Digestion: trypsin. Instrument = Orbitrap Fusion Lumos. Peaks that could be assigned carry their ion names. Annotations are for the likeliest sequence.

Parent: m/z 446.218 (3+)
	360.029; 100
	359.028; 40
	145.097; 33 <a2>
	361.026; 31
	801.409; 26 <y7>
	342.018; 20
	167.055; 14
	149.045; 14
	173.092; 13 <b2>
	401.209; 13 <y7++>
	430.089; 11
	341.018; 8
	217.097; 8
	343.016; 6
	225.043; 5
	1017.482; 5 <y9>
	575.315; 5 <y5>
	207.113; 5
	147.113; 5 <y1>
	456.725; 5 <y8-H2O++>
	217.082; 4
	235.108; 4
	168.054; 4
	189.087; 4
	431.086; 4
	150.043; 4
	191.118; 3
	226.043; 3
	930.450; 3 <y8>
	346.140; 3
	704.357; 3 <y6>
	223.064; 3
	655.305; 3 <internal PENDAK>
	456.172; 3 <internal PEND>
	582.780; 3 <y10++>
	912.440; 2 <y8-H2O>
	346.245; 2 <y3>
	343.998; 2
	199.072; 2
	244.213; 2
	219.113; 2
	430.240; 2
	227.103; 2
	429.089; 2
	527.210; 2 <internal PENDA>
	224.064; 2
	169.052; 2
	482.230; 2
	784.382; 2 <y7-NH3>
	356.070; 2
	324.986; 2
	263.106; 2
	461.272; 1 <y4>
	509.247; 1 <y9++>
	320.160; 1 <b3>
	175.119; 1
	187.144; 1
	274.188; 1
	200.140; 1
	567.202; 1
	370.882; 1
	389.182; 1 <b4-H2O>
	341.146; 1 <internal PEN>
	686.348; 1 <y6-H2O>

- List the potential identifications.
  TAFSEPENDAKK (confidence 0.99)